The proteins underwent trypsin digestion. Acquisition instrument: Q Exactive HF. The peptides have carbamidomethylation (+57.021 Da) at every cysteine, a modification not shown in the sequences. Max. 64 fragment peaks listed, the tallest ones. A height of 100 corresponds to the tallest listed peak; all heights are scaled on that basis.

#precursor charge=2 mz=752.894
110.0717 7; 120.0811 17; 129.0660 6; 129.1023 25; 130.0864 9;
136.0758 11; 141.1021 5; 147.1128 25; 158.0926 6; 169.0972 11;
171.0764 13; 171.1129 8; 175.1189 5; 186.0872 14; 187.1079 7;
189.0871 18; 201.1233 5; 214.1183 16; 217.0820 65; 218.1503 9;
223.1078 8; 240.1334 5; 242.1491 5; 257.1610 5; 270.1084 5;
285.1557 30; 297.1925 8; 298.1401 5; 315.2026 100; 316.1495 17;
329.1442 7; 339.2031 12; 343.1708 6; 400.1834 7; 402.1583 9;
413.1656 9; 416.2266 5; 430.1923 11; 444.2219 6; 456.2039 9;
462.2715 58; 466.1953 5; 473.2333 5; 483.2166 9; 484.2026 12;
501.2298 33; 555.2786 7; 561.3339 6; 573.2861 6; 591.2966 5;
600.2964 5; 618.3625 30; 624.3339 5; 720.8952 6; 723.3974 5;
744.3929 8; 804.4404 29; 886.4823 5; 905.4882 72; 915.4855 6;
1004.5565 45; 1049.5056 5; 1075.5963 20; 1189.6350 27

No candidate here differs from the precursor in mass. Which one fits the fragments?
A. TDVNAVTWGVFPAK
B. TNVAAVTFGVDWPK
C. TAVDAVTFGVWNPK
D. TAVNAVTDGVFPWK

The answer is A. Matched fragment ions of the b and y series: 16 for A, 2 for B, 1 for C and 1 for D.

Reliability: 99%
Ion assignments: 120.0811: imm F; 129.1023: y1-H2O; 130.0864: y1-NH3; 141.1021: int PA-CO; 147.1128: y1; 158.0926: int NA-CO; 169.0972: int PA; 171.1129: int AV; 186.0872: int NA; 189.0871: a2; 201.1233: y2-NH3; 214.1183: int VN; 217.0820: b2; 218.1503: y2; 285.1557: int VNA; 297.1925: y3-H2O; 298.1401: b3-H2O; 315.2026: y3; 316.1495: b3; 329.1442: int DVN; 400.1834: int DVNA; 413.1656: b4-NH3; 430.1923: b4; 444.2219: int VTWG; 462.2715: y4; 473.2333: a5; 483.2166: b5-H2O; 484.2026: b5-NH3; 501.2298: b5; 561.3339: y5; 600.2964: b6; 618.3625: y6; 804.4404: y7; 905.4882: y8; 1004.5565: y9; 1075.5963: y10; 1189.6350: y11